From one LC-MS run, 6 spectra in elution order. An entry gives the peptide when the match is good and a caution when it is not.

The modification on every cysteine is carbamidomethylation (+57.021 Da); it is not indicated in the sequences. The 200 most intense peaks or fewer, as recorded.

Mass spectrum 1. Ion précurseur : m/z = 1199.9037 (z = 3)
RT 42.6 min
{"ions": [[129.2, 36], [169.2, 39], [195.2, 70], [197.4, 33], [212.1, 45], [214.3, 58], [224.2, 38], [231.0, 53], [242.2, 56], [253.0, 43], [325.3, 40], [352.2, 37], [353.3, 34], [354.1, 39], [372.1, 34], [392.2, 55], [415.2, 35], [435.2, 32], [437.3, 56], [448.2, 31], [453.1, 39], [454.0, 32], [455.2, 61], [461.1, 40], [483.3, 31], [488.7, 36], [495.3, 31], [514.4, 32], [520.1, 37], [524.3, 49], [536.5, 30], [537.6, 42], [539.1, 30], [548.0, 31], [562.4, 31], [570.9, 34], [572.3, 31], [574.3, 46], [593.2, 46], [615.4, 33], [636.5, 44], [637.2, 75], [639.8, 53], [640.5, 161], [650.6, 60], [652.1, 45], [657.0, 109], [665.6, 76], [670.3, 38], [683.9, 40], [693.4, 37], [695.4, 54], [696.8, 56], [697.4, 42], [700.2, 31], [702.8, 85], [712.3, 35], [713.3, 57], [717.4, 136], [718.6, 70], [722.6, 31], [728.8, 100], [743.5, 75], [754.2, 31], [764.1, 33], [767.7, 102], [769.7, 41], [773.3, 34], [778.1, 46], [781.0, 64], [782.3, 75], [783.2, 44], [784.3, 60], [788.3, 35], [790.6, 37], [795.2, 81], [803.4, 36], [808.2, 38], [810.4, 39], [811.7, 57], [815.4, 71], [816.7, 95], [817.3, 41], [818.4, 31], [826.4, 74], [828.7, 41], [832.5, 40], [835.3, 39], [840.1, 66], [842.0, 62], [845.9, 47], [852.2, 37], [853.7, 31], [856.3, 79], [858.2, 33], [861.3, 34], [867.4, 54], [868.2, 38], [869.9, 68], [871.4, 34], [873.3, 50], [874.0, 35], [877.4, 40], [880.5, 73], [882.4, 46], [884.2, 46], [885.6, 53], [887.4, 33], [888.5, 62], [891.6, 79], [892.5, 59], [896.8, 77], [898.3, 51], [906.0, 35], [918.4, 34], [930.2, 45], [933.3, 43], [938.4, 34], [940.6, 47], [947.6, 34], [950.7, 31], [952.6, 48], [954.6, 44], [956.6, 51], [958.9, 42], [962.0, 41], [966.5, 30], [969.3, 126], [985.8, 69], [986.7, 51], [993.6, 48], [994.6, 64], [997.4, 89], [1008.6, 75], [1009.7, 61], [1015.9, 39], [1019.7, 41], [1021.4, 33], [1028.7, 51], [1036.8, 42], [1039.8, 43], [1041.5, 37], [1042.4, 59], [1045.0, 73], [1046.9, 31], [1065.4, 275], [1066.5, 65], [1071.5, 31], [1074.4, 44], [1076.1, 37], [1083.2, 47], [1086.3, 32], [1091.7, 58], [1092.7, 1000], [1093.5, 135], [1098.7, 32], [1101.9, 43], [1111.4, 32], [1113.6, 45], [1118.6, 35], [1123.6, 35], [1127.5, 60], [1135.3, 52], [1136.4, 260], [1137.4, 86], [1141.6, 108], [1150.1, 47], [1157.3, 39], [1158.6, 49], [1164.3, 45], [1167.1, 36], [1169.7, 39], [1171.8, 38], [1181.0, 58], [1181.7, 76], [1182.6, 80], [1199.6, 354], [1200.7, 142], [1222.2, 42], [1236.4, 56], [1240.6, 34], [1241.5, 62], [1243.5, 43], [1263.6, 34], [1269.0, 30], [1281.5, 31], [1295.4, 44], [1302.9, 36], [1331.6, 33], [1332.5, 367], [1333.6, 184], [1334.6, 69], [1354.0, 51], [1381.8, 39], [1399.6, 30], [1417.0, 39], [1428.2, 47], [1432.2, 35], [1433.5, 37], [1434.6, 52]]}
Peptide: KLQLGTSQEGQGQTASHGELLTPVAGGPAAGCCCR with an M+1 precursor
ID confidence: very likely, 90%
Other contenders: nothing close
Backbone bonds with an ion: 8 of 34; Protein: Calcium/calmodulin-dependent protein kinase type 1 (CAMK1, Q14012); Position in protein: 318-352
Peak labels: 483.3 b4, 717.4 y14++, 728.8 b14++, 969.3 b19++, 1065.4 y10, 1066.5 y10 iso1, 1136.4 y11, 1137.4 y11 iso1, 1141.6 b34+++, 1332.5 y13, 1333.6 y13 iso1

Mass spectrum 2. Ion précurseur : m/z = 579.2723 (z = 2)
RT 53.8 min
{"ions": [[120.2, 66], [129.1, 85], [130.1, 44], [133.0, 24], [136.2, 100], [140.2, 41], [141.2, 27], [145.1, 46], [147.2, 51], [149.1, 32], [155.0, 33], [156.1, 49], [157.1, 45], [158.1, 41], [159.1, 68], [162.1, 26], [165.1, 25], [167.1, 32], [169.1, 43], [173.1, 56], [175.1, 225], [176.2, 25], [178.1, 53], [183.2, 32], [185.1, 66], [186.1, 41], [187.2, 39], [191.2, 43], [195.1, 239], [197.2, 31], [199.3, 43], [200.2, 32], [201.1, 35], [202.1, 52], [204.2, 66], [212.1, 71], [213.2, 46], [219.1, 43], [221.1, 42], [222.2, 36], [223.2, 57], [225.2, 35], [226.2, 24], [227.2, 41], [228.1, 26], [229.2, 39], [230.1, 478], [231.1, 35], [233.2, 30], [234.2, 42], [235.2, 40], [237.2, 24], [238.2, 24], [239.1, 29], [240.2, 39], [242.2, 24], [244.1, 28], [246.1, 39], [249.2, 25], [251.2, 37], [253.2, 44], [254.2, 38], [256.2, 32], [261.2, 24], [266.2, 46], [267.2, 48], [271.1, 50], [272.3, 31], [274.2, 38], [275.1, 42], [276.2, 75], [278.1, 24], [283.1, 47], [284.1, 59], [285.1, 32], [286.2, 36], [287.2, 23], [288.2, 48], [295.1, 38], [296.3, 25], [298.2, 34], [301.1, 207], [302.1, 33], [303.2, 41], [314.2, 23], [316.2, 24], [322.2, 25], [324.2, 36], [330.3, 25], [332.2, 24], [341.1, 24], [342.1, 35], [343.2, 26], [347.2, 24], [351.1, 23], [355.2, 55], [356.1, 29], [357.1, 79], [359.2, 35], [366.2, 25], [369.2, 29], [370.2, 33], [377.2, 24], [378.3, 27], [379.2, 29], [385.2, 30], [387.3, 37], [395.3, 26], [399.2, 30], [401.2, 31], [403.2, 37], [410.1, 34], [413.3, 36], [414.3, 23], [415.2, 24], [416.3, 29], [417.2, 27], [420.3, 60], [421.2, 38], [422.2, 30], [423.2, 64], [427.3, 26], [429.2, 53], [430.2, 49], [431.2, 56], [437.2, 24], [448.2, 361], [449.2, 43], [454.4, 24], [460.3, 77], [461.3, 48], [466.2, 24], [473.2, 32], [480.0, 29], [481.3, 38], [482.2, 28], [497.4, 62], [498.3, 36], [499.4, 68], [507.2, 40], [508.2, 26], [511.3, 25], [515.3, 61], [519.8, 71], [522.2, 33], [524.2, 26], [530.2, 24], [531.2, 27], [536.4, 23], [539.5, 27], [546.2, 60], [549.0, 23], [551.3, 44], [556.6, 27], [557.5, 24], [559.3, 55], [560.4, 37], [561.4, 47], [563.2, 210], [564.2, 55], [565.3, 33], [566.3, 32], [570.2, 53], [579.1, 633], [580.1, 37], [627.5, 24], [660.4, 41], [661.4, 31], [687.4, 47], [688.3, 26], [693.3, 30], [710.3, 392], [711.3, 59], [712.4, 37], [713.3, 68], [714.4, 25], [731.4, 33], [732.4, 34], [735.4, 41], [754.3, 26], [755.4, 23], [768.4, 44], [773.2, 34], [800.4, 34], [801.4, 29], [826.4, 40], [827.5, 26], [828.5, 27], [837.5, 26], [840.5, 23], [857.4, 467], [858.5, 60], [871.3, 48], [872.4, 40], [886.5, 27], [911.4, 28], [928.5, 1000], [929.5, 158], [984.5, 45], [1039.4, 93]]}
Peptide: TQAFFDCLR
ID confidence: near certain, 99%
Other contenders: nothing close
Backbone bonds with an ion: 6 of 8; Protein: Dehydrogenase/reductase SDR family member 7B (DHRS7B, Q6IAN0); Position in protein: 214-222
Peak labels: 175.1 y1, 212.1 b2-H2O, 230.1 b2, 283.1 b3-H2O, 284.1 b3-NH3, 288.2 y2, 301.1 b3, 448.2 y3 or b4, 563.2 y4, 564.2 y4 iso1, 710.3 y5, 711.3 y5 iso1, 857.4 y6, 858.5 y6 iso1, 928.5 y7, 929.5 y7 iso1, 1039.4 y8-NH3

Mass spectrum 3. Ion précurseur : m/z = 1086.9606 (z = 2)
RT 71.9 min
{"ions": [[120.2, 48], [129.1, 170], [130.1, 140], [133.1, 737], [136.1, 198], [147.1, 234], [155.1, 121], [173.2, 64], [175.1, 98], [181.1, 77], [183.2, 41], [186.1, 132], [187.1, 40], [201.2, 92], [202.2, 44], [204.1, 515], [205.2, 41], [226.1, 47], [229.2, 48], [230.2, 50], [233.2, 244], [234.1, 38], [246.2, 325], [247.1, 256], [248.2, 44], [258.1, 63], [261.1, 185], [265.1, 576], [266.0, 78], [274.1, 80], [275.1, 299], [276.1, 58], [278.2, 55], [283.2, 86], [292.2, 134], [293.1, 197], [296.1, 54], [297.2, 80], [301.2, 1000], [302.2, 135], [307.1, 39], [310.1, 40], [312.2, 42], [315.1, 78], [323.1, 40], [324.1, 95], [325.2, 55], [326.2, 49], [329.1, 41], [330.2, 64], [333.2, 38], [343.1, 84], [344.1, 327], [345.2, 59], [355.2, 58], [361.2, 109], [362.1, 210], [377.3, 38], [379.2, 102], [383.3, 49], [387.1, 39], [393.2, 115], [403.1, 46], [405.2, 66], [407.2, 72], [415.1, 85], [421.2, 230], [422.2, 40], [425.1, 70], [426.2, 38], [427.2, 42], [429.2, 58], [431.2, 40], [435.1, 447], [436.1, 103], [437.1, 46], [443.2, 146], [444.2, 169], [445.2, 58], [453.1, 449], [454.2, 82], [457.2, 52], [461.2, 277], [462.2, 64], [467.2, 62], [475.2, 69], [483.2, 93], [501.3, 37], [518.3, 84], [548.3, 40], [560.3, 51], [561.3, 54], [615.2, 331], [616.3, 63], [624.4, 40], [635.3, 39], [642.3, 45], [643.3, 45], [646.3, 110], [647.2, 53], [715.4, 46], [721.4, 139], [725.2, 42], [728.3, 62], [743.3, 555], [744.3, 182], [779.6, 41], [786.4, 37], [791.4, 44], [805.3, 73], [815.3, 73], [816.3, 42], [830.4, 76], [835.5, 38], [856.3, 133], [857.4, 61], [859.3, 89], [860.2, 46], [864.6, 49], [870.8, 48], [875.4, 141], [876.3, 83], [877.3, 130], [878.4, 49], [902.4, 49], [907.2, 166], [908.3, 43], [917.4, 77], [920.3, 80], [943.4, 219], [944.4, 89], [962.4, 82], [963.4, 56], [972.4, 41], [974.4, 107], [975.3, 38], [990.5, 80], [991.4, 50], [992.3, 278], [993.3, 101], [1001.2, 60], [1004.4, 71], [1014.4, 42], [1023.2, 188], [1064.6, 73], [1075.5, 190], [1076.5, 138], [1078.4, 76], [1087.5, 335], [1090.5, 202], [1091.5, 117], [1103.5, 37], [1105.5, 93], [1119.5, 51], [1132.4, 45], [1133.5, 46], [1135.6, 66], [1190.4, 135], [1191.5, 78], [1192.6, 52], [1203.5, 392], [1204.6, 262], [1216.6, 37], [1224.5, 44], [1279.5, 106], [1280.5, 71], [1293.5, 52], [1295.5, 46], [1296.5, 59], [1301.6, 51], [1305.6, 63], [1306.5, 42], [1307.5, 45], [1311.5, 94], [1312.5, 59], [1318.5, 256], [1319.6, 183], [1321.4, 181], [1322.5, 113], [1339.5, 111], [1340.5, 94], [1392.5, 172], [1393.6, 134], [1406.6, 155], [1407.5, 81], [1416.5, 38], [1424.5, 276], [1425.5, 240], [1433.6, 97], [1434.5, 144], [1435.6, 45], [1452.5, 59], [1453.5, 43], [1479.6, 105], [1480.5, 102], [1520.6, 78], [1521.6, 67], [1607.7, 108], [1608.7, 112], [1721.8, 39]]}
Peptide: not identified

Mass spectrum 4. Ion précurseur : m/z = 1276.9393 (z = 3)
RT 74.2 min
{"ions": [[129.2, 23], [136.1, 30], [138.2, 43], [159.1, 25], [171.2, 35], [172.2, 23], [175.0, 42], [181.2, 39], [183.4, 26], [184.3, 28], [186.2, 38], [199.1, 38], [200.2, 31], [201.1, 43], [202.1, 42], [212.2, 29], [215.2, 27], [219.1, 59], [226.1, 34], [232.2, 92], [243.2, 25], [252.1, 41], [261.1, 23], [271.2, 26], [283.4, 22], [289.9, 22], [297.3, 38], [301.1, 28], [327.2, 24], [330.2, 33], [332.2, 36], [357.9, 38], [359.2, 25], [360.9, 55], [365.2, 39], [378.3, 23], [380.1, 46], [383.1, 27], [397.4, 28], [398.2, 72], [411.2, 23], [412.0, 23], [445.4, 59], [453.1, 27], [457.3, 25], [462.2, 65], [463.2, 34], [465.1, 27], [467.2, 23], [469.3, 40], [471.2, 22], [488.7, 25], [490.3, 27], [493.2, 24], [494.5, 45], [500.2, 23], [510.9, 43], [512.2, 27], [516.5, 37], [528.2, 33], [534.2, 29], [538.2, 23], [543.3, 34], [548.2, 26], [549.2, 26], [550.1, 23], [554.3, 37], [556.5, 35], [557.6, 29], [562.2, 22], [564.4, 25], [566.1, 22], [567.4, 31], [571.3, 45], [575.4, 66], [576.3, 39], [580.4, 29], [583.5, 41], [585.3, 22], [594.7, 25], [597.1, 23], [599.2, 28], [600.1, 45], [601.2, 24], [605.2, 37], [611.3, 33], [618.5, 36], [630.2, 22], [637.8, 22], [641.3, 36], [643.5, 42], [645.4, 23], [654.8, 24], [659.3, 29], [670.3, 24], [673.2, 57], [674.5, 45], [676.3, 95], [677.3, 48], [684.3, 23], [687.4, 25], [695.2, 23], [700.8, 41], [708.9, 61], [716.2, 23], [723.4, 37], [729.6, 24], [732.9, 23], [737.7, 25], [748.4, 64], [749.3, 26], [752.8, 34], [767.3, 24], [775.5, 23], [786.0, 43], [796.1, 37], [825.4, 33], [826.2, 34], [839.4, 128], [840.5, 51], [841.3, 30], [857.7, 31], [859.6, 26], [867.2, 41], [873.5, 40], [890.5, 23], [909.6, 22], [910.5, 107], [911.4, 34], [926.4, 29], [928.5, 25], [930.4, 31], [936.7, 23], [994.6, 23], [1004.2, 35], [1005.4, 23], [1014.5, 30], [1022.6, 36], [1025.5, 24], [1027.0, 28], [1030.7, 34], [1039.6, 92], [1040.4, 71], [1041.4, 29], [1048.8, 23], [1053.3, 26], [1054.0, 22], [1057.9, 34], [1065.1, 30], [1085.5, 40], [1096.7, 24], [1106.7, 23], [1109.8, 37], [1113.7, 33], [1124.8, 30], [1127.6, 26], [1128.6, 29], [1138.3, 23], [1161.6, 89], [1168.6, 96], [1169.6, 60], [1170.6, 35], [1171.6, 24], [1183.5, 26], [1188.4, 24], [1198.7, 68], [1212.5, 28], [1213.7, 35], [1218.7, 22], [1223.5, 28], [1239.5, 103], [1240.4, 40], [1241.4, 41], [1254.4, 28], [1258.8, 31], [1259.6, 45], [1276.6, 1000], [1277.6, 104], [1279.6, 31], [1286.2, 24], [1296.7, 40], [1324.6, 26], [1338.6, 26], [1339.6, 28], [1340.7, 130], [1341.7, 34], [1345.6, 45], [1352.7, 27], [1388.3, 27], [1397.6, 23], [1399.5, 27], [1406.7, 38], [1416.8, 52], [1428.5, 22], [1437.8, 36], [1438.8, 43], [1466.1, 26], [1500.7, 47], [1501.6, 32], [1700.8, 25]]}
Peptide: AM(+15.99)ASINERPVIFALSN(+0.98)PTAQAECTAEEAYTLTEGR
ID confidence: toss-up, 60%
Other contenders: AM(+15.99)ASINERPVIFALSNPTAQAECTAEEAYTLTEGR with an M+1 precursor (long shot, 15%); AM(+15.99)ASINERPVIFALSNPTAQ(+0.98)AECTAEEAYTLTEGR (long shot, 10%)
Protein: NAD-dependent malic enzyme, mitochondrial (ME2, P23368); Position in protein: 406-440
Peak labels (best match): 136.1 imm(Y), 175.0 y1, 181.2 y3++, 201.1 b2-H2O, 219.1 b2, 232.2 y2, 445.4 b8++, 462.2 y4, 490.3 b5, 543.3 b10++, 575.4 y5, 600.1 b11++, 659.3 y6-NH3, 676.3 y6, 677.3 y6 iso1, 708.9 b13++, 839.4 y7, 840.5 y7 iso1, 910.5 y8, 911.4 y8 iso1, 1039.6 y9, 1040.4 y9 iso1, 1065.1 b20++, 1085.5 b10, 1168.6 y10, 1169.6 y10 iso1, 1198.7 b11, 1239.5 y11, 1240.4 y11 iso1, 1340.7 y12, 1341.7 y12 iso1, 1345.6 b12, 1416.8 b13, 1500.7 y13, 1501.6 y13 iso1, 1700.8 y15

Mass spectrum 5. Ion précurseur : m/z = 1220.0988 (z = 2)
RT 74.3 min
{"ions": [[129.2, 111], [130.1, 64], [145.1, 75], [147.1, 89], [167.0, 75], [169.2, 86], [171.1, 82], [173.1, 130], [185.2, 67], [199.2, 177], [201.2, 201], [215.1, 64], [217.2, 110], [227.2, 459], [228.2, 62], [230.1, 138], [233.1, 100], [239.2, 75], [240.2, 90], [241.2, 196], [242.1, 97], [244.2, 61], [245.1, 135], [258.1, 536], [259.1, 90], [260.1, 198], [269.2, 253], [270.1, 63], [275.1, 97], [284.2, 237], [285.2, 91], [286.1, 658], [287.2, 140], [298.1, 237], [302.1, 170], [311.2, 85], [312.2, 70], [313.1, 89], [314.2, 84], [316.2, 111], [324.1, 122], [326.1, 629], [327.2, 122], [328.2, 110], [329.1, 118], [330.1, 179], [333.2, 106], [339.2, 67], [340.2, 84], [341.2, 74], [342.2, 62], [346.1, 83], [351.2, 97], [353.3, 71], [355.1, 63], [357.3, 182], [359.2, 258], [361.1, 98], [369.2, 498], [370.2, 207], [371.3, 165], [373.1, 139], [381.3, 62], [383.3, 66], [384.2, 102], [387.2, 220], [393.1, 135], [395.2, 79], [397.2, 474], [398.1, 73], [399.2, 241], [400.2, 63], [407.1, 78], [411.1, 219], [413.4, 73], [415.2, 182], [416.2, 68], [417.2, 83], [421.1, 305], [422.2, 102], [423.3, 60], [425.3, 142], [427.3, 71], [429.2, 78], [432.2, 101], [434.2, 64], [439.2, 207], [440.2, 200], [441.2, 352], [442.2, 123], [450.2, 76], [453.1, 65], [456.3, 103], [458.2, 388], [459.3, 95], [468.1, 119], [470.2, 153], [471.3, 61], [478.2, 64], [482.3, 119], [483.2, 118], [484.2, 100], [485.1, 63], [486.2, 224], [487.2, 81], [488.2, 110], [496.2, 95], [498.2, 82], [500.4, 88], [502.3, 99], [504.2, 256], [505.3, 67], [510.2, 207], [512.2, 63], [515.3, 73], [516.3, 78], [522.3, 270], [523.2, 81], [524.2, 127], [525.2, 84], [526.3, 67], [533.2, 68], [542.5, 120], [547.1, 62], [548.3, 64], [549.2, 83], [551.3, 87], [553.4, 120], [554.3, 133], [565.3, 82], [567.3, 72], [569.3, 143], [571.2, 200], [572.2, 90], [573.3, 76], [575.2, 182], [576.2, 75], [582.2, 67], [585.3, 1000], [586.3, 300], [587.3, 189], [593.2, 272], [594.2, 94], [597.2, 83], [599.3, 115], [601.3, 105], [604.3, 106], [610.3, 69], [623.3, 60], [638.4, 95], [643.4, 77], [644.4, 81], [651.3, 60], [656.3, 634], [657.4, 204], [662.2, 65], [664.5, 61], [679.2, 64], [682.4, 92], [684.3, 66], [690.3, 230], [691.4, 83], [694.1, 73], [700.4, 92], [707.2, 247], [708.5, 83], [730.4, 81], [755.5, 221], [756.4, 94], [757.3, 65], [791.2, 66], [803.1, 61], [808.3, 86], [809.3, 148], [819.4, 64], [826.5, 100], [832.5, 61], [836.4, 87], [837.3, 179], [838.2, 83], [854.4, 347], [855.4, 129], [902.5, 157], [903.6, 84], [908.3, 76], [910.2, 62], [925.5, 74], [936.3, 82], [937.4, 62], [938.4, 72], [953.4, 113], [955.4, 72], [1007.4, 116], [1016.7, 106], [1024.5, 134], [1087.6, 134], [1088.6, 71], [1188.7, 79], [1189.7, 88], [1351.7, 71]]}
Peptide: AEN(+0.98)GLLMTPCYTANFVAPEVLK
ID confidence: near certain, 99%
Other contenders: nothing close
Backbone bonds with an ion: 18 of 21
Peak labels: 147.1 y1, 173.1 a2, 201.2 b2, 260.1 y2, 298.1 b3-H2O, 316.2 b3, 355.1 b4-H2O, 359.2 y3, 373.1 b4, 458.2 a5, 468.1 b5-H2O, 470.2 y4-H2O, 486.2 b5, 487.2 b5 iso1, 488.2 y4, 567.3 y5-H2O, 582.2 b6-NH3, 585.3 y5, 586.3 y5 iso1, 599.3 b6, 638.4 y6-H2O, 656.3 y6, 657.4 y6 iso1, 730.4 b7, 755.5 y7, 756.4 y7 iso1, 902.5 y8, 903.6 y8 iso1, 1016.7 y9, 1087.6 y10, 1088.6 y10 iso1, 1188.7 y11, 1351.7 y12

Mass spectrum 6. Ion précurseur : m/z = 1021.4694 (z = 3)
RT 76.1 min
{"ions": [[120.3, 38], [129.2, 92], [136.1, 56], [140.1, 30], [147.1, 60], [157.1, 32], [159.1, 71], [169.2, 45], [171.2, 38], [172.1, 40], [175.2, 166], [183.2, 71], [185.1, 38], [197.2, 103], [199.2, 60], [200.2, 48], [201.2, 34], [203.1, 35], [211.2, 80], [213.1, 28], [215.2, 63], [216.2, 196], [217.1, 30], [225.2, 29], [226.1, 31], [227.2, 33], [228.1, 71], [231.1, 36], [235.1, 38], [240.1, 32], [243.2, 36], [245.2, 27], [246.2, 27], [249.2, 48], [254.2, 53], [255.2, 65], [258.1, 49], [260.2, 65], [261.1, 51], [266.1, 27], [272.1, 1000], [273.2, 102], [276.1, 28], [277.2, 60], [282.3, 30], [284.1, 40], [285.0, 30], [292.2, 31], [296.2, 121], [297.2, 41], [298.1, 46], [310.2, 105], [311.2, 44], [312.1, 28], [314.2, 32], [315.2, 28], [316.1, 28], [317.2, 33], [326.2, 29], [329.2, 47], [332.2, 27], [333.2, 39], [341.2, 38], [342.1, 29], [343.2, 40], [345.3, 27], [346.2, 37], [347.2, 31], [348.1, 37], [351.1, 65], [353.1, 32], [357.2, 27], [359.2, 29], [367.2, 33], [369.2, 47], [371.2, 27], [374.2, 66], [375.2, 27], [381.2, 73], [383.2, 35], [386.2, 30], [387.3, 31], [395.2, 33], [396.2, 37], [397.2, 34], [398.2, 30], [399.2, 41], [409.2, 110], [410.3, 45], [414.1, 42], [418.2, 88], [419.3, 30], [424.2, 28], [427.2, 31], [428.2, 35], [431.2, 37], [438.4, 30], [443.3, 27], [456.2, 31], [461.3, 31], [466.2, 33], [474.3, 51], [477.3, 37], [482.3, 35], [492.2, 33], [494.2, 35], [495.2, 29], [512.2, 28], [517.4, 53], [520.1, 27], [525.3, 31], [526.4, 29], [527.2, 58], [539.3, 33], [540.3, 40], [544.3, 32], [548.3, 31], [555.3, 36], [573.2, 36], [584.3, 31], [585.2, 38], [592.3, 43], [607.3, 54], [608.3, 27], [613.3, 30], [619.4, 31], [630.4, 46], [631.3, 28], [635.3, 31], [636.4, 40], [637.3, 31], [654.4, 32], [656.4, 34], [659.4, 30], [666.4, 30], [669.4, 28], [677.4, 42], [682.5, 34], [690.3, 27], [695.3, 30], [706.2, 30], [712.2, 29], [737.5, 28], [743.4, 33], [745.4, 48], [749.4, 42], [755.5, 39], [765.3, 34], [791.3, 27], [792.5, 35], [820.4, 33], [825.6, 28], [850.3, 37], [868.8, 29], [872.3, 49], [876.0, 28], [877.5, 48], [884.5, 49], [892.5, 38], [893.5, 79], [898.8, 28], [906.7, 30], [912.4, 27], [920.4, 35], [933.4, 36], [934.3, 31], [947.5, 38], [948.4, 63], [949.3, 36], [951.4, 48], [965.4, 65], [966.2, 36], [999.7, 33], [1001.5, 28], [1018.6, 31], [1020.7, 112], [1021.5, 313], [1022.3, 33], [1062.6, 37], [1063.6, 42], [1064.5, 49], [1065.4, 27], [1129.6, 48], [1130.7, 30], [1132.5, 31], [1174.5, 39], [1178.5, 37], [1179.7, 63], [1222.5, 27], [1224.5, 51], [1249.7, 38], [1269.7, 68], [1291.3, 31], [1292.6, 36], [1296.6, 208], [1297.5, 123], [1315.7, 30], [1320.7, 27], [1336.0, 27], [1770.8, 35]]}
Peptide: TNISDEESEQATEM(+15.99)LVHNAQNLMQSVK
ID confidence: very likely, 85%
Other contenders: nothing close
Backbone bonds with an ion: 11 of 26
Peak labels: 129.2 y1-H2O, 147.1 y1, 216.2 b2, 246.2 y2, 329.2 b3, 333.2 y3, 461.3 y4, 592.3 y5, 947.5 y8, 1018.6 y9, 1132.5 y10, 1269.7 y11

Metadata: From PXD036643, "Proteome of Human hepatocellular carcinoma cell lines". The sample derives from Homo sapiens. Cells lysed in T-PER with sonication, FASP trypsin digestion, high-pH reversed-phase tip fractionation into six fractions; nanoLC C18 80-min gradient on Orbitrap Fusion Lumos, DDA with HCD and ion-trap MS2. Conditions of this sample: run type: fraction series; strain: HCCLM3; material: cultured cells; health: hepatocellular carcinoma; medium: DMEM with 10% fetal bovine serum; extract: whole-cell lysate tryptic peptides, high-pH reversed-phase fractionated; fraction: 5. Proteins were proteolysed with trypsin. Fragmentation was done with HCD. Fragment m/z values are accurate only to about 0.5.